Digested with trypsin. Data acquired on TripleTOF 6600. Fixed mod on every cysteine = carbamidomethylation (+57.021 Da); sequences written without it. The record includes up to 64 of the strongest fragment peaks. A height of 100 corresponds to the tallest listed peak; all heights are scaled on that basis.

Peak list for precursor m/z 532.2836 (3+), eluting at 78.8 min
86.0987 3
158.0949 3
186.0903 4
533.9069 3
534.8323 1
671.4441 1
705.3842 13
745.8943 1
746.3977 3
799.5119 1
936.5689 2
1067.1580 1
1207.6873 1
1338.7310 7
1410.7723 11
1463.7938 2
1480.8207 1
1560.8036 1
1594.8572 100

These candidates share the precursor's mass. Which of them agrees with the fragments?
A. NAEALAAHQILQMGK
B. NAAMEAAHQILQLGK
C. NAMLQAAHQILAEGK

(B)
Count the b and y ions that match: 3 for A, 8 for B and 3 for C.

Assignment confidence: 99%
Peaks accounted for:
  671.44 y6
  799.51 y7 +Q
  936.57 y8 +H
  1207.69 y11 +EAA
  1338.73 y12 +M
  705.38 y13 2+ +A
  1480.82 y14 +A
  186.09 b2 +NA
  1463.79 y14-NH3
  158.09 a2
  1594.86 prec
  86.10 imm(L/I)